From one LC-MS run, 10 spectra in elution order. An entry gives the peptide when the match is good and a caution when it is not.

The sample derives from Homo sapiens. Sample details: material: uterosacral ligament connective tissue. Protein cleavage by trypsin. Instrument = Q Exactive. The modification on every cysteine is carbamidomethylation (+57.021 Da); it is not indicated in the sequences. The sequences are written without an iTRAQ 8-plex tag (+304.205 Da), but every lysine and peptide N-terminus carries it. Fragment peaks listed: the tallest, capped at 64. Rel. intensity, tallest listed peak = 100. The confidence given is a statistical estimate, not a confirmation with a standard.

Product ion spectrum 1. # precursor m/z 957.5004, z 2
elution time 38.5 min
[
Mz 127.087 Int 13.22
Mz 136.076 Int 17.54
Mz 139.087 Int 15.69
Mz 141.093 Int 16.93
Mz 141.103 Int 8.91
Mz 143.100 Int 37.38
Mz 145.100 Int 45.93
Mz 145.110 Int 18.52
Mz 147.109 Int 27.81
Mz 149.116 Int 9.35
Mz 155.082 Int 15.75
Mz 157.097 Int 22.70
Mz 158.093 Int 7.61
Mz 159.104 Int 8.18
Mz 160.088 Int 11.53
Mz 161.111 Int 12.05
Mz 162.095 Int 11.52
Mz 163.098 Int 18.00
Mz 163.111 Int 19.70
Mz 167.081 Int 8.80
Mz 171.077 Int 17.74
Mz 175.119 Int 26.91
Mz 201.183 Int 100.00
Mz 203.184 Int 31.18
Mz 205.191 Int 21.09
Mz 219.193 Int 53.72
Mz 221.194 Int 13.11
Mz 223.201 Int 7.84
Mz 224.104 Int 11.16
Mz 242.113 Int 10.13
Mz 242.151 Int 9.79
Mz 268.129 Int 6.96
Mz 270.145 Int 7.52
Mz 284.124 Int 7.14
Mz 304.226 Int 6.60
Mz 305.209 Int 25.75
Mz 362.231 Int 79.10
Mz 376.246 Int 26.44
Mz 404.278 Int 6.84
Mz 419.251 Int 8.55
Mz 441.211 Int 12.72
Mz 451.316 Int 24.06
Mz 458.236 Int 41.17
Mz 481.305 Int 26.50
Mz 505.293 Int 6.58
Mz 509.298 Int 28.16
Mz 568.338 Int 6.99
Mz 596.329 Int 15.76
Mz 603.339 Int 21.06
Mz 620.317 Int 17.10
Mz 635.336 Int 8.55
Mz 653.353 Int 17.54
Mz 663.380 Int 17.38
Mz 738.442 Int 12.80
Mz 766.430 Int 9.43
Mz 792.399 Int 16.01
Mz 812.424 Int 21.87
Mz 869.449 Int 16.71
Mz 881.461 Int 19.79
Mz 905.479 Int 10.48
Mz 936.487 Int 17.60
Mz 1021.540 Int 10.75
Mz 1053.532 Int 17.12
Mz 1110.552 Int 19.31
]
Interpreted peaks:
451.316 y1
376.246 b1
505.293 b2
620.317 b3
792.399 b5
905.479 b6
136.076 imm. Y
305.209 whole tag
Candidate peptides:
1) AEDTALYYCAK selected as M+1, probability 65%
2) anything else, probability 35%

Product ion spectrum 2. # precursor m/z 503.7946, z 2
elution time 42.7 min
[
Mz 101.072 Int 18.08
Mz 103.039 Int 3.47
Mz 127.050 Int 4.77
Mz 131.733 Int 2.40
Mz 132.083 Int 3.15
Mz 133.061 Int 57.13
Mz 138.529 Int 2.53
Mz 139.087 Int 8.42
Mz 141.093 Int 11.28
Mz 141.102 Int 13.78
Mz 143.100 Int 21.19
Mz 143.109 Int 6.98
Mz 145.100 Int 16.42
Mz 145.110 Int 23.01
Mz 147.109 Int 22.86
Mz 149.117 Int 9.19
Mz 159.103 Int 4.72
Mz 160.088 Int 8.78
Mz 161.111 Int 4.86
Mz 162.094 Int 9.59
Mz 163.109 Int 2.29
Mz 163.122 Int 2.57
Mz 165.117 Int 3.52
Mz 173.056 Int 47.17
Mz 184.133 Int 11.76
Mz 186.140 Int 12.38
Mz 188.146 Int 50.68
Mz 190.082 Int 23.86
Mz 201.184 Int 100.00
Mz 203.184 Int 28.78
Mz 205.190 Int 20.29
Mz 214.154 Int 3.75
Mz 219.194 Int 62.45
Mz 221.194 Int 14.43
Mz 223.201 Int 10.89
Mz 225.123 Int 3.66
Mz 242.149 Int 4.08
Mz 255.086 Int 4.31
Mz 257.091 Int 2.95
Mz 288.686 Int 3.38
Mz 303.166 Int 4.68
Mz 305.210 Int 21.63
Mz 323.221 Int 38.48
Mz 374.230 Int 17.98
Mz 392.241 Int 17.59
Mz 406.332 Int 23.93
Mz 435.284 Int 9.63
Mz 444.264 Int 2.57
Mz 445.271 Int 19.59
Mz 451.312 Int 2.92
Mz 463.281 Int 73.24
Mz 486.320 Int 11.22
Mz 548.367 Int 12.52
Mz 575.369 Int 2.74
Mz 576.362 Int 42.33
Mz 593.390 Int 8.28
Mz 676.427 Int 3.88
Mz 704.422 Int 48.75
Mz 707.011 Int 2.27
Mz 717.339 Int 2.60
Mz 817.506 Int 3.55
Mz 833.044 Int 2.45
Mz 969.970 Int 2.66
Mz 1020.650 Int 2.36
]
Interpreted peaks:
133.061 y1
190.082 y2
303.166 y3
392.241 b1
463.281 b2
576.362 b3
704.422 b4
817.506 b5
173.056 y2-NH3
445.271 b2-H2O
435.284 a2
548.367 a3
676.427 a4
101.072 imm. Q
305.210 whole tag
Candidate peptides:
1) SAIQLGN, probability 98%
Molecular formula: C36[13C]7H75N12[15N]O14 | Error: -1.5 ppm | Share of listed intensity explained: 39% | Bond coverage: 6 of 6 | Protein: Decorin (DCN, P07585)

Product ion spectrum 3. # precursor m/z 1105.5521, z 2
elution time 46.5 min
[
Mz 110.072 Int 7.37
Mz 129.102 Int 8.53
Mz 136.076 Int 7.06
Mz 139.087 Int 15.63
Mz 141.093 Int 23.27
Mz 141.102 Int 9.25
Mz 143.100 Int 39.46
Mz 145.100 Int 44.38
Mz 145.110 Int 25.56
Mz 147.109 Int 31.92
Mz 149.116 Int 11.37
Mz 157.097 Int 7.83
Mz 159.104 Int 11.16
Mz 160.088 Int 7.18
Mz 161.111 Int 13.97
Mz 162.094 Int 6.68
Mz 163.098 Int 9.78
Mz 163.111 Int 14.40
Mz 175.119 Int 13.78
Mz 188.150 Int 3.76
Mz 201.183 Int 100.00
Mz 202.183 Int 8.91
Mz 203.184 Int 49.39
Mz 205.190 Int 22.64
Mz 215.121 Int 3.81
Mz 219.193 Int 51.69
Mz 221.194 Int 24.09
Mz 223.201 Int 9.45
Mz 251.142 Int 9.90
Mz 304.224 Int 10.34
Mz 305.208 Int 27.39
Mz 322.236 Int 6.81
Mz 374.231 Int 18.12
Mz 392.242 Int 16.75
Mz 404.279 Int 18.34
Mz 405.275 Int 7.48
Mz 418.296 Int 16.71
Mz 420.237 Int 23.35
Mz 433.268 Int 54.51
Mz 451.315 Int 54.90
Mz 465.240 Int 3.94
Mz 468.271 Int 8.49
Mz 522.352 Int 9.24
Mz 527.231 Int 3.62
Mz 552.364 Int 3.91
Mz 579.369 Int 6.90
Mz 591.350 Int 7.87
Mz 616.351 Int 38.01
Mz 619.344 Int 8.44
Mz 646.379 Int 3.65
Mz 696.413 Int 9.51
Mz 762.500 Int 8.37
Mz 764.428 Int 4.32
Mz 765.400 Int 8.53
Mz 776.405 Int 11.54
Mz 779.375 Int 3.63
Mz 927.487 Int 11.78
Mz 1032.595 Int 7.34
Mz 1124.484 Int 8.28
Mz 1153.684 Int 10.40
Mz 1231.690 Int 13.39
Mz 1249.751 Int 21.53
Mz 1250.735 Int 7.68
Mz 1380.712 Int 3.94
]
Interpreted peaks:
451.315 y1
522.352 y2
696.413 y4
433.268 b1
619.344 b2
779.375 b3
1124.484 b6
405.275 a1
591.350 a2
305.208 whole tag
Candidate peptides:
1) QWCNCAFLESSAK selected as M+1, probability 99%
Molecular formula: C82[13C]14H149N25[15N]2O28S2 | Share of listed intensity explained: 18% | Bond coverage: 7 of 12 | Protein: Ras-related protein Rap-1A (RAP1A, P62834)

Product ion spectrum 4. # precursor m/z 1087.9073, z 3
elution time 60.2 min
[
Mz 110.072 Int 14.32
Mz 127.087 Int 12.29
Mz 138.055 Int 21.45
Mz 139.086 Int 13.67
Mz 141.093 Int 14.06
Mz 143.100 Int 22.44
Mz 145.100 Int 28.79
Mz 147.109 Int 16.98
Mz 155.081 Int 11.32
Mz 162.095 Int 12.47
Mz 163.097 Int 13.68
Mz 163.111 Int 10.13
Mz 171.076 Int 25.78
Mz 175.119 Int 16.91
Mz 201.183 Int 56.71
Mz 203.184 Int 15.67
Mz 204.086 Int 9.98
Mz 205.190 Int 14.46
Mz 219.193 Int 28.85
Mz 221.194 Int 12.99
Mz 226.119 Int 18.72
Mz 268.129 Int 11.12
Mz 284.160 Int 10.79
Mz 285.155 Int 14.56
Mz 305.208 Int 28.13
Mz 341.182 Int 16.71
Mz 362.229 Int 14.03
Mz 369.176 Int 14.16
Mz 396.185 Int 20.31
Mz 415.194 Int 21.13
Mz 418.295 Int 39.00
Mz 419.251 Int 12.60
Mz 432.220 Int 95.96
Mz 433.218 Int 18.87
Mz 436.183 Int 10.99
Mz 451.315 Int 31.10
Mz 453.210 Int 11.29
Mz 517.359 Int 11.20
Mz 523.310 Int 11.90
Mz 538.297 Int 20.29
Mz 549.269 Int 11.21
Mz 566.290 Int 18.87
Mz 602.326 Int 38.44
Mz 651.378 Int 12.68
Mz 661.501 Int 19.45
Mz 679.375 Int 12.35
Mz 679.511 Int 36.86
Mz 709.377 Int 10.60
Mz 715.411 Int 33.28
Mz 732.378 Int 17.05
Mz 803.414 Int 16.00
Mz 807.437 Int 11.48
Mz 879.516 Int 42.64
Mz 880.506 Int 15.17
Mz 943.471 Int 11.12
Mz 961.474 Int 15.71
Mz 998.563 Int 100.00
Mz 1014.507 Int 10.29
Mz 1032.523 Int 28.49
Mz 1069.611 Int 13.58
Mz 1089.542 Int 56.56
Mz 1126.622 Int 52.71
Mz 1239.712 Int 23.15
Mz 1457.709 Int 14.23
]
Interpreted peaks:
175.119 y1
432.220 y4
602.326 y6
715.411 y7
998.563 y10
1069.611 y11
1126.622 y12
1239.712 y13
362.229 b1
732.378 b5
803.414 b6
961.474 b8
1032.523 b9
1089.542 b10
1457.709 b14
415.194 y4-NH3
943.471 b8-H2O
1014.507 b9-H2O
127.087 int(GP-CO)
155.081 int(GP)
171.076 int(P(ox)G)
226.119 int(PQ)
268.129 int(GPP(ox))
284.160 int(P(ox)GI)
341.182 int(GLP(ox)G)
369.176 int(PP(ox)GT)
396.185 int(P(ox)GPQ)
453.210 int(P(ox)GPQG)
566.290 int(P(ox)GPQGL)
Candidate peptides:
1) GPSGEAGTAGPP(ox)GTP(ox)GPQGLLGAP(ox)GILGLP(ox)GSR, probability 35%
2) anything else, probability 65%

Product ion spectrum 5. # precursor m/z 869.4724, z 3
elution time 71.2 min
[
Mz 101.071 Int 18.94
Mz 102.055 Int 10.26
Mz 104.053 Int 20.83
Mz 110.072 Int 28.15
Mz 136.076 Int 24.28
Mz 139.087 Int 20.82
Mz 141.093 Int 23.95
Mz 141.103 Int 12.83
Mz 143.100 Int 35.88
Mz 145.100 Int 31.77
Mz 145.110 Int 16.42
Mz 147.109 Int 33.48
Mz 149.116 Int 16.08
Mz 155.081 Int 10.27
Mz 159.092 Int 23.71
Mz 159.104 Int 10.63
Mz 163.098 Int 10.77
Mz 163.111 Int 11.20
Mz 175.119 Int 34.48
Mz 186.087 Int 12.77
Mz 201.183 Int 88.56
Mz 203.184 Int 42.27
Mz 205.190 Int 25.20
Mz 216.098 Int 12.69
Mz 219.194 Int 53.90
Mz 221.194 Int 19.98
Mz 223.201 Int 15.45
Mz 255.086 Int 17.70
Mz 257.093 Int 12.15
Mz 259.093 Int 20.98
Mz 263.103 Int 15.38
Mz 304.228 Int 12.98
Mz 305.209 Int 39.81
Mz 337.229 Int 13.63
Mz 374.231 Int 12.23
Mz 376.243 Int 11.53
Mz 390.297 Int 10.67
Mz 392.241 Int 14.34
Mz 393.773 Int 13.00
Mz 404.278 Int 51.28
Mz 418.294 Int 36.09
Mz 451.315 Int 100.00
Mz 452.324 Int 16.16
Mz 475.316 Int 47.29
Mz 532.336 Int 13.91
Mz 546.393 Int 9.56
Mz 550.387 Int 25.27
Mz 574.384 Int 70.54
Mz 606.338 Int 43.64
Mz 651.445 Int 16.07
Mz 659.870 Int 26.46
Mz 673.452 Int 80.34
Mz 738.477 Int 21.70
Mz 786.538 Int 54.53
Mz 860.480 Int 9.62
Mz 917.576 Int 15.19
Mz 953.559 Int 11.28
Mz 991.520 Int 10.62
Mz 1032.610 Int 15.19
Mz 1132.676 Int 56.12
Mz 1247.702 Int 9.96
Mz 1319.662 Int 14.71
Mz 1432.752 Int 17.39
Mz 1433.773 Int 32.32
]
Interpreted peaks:
451.315 y1
550.387 y2
651.445 y3
738.477 y4
953.559 y6
404.278 b1
475.316 b2
574.384 b3
673.452 b4
786.538 b5
917.576 b6
1032.610 b7
546.393 a3
101.071 imm. Q
104.053 imm. M
305.209 whole tag
Candidate peptides:
1) VAVVLMDTQGAFDSQSTVK selected as M+2, probability 95%
Molecular formula: C100[13C]14H190N28[15N]2O36S | Share of listed intensity explained: 36% | Bond coverage: 12 of 18 | Protein: Atlastin-3 (ATL3, Q6DD88)

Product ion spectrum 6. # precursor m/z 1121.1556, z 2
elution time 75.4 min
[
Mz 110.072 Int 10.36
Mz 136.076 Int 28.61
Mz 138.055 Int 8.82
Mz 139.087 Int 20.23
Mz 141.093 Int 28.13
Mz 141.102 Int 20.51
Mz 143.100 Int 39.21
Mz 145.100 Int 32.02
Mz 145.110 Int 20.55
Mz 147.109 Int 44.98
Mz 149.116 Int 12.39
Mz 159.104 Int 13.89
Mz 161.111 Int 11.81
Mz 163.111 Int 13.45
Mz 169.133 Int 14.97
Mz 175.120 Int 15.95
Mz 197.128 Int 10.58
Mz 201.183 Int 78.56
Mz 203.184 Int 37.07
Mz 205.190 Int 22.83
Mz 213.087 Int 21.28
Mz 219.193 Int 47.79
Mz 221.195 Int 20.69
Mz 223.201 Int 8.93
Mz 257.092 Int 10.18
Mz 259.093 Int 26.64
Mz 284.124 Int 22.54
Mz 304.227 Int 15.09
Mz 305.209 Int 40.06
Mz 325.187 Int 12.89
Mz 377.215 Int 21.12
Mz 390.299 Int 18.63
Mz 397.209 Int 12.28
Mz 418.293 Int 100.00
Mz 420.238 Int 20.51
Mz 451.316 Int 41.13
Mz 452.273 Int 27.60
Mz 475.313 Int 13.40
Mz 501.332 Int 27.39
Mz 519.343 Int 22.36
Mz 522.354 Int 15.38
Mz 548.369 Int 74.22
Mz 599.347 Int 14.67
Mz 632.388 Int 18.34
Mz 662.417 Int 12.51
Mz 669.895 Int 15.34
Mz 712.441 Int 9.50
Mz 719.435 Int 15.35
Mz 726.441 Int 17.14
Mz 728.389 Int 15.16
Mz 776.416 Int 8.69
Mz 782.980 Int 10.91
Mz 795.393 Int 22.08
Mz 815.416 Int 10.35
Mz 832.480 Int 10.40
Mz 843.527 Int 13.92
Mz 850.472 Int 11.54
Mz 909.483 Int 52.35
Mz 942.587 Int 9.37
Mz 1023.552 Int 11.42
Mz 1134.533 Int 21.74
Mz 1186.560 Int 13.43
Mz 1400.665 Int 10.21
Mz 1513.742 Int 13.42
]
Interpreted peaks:
451.316 y1
522.354 y2
418.293 b1
519.343 b2
843.527 b5
942.587 b6
501.332 b2-H2O
390.299 a1
136.076 imm. Y
305.209 whole tag
Candidate peptides:
1) LTPVQVLEYGEAIAK selected as M+2, probability 60%
2) anything else, probability 40%

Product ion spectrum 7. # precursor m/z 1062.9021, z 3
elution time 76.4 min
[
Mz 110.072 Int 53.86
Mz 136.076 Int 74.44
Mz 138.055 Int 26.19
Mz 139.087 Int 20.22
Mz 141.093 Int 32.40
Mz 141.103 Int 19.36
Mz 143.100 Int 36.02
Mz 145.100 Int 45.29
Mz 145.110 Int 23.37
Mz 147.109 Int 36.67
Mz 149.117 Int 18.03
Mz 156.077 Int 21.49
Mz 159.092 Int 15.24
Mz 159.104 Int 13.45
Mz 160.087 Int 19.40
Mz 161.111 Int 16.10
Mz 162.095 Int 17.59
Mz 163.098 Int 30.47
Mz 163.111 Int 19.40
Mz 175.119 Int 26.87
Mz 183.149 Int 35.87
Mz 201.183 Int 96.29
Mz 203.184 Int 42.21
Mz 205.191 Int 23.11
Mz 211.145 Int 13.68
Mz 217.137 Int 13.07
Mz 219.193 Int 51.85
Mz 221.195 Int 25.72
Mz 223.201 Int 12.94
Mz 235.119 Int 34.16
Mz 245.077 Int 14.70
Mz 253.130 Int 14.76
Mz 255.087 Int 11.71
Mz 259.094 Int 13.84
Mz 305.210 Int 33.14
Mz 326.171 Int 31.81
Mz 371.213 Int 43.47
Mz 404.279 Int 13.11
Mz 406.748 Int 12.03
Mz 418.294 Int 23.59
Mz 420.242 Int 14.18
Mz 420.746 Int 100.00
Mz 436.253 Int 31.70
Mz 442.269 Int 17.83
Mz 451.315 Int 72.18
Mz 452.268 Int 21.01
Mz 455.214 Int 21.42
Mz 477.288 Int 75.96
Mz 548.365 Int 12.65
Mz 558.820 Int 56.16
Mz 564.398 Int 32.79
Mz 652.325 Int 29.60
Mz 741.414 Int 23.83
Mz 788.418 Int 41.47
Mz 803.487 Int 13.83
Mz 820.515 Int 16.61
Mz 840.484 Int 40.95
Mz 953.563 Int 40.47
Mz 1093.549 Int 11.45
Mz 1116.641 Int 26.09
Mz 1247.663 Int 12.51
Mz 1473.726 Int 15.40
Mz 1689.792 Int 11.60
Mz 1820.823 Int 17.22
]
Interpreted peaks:
451.315 y1
564.398 y2
820.515 y4
442.269 b1
741.414 b4
371.213 b4++
840.484 b5
420.746 b5++
953.563 b6
477.288 b6++
1116.641 b7
558.820 b7++
1247.663 b8
803.487 y4-NH3
326.171 int(PID)
455.214 int(EPID)
110.072 imm. H
136.076 imm. Y
305.210 whole tag
Candidate peptides:
1) HGLEVIYMIEPIDEYCVQQLK selected as M+1, probability 90%
Molecular formula: C130[13C]14H229N33[15N]2O41S2 | Share of listed intensity explained: 42% | Bond coverage: 9 of 20 | Protein: Heat shock protein HSP 90-alpha (HSP90AA1, P07900)

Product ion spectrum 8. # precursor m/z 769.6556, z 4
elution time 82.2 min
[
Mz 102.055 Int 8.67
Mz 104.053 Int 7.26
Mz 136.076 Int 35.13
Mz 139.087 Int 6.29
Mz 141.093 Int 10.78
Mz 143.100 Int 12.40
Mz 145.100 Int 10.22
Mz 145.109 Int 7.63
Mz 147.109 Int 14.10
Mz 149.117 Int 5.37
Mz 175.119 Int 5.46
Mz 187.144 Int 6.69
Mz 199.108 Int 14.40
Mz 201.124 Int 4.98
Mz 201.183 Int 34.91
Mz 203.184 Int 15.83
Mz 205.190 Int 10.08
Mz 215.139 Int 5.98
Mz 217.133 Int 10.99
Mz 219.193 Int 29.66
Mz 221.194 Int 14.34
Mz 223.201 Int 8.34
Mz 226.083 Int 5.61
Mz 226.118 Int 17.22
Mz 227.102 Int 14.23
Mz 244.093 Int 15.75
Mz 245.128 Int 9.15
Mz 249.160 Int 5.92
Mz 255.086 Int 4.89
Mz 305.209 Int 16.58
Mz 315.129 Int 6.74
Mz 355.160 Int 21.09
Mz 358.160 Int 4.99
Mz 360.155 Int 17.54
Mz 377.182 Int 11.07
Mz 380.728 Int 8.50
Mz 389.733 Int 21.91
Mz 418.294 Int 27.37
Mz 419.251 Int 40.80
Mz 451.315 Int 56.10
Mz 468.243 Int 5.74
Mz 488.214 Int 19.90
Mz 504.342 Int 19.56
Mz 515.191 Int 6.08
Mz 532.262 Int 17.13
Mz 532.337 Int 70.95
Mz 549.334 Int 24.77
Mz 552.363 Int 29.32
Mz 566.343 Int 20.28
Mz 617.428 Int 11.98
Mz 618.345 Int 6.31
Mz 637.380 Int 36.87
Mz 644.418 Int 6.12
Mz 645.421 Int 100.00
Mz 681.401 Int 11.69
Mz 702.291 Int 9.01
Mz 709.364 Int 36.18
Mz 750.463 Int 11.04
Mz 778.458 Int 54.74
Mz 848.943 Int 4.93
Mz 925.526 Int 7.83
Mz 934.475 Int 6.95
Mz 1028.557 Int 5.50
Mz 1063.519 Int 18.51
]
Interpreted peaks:
451.315 y1
552.363 y2
681.401 y3
778.458 y4
389.733 y4++
925.526 y5
419.251 b1
532.337 b2
645.421 b3
380.728 y4-H2O++
504.342 a2
617.428 a3
315.129 int(NEA)
358.160 int(IED)
360.155 int(PFD)
488.214 int(PFDQ)
102.055 imm. E
104.053 imm. M
305.209 whole tag
Candidate peptides:
1) NLIPFDQMTIEDLNEAFPETK selected as M+2, probability 85%
2) anything else, probability 15%
Molecular formula: C124[13C]14H217N31[15N]2O43S | Share of listed intensity explained: 46% | Bond coverage: 8 of 20 | Protein: ATP synthase peripheral stalk subunit d, mitochondrial (ATP5PD, O75947)

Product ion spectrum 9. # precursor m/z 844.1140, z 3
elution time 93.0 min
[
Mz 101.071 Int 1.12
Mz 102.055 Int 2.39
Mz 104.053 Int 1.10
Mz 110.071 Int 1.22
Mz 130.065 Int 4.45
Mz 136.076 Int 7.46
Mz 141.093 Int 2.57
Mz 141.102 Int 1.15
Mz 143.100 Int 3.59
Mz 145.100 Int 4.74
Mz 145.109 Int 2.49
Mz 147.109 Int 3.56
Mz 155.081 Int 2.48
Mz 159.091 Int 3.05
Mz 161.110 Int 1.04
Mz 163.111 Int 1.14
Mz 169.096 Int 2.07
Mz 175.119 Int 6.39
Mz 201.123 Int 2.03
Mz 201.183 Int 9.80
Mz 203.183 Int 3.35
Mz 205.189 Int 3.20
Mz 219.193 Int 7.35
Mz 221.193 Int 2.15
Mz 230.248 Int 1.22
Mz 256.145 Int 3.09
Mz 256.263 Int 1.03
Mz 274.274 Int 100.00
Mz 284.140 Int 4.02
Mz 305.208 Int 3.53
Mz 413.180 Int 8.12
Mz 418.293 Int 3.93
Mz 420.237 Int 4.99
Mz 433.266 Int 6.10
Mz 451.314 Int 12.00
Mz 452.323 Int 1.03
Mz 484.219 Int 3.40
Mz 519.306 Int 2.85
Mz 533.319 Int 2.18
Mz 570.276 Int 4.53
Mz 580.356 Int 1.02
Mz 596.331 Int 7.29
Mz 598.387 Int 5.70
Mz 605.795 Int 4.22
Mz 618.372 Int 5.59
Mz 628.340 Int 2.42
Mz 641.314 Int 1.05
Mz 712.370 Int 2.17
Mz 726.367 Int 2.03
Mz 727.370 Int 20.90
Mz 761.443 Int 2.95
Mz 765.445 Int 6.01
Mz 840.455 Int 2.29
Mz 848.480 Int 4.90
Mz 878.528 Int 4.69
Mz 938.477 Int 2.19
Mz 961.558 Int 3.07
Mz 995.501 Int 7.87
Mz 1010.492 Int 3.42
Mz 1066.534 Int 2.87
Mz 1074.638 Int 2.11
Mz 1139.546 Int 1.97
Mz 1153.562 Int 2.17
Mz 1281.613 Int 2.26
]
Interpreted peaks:
451.314 y1
598.387 y2
761.443 y3
848.480 y4
961.558 y5
433.266 b1
596.331 b2
727.370 b3
1010.492 b5
1139.546 b6
1281.613 b8
413.180 int(PWE)
101.071 imm. Q
102.055 imm. E
104.053 imm. M
136.076 imm. Y
159.091 imm. W
305.208 whole tag
Candidate peptides:
1) QYMPWEAALSSLSYFK selected as M+1, probability 99%
Molecular formula: C105[13C]14H177N25[15N]2O31S | Share of listed intensity explained: 28% | Bond coverage: 11 of 15 | Protein: Aminopeptidase N (ANPEP, P15144)

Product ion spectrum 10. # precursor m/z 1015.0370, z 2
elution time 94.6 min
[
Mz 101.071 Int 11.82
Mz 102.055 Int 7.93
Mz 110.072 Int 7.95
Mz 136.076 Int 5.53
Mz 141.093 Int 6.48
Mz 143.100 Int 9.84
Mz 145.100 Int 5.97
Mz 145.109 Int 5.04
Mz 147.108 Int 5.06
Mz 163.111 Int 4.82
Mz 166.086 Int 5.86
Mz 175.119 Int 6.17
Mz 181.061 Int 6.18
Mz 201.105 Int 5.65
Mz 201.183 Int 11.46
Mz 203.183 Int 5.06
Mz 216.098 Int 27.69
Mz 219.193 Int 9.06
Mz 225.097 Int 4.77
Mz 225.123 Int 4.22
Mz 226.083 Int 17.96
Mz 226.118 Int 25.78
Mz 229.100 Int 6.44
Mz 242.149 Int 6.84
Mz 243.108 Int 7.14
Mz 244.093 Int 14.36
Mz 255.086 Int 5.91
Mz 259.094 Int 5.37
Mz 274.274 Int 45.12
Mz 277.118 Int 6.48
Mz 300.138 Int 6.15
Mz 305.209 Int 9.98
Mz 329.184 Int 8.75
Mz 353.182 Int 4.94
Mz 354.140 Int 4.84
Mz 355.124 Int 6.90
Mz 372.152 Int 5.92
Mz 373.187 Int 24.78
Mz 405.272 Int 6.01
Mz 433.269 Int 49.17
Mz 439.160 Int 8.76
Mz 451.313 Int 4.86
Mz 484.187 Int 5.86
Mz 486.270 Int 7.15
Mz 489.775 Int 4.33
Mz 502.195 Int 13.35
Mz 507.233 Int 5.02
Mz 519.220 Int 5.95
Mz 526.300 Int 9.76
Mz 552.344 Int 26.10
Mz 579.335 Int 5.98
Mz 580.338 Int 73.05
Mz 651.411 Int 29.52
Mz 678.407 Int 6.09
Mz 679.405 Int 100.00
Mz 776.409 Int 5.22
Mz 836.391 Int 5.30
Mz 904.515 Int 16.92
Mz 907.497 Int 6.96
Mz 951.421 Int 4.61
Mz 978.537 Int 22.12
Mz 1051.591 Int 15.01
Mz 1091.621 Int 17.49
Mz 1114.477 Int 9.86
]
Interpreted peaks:
166.086 y1
433.269 b1
580.338 b2
679.405 b3
904.515 b5
1051.591 b6
277.118 y2-H2O
519.220 y4-H2O
405.272 a1
552.344 a2
651.411 a3
216.098 int(SQ)
226.083 int(NE-H2O)
226.118 int(PQ)
242.149 int(QL)
243.108 int(QN)
244.093 int(NE)
329.184 int(ISQ)
354.140 int(QNE-H2O)
372.152 int(QNE)
373.187 int(PQF)
486.270 int(PQFI)
101.071 imm. Q
102.055 imm. E
305.209 whole tag
Candidate peptides:
1) QFVPQFISQLQNEF, probability 65%
2) anything else, probability 35%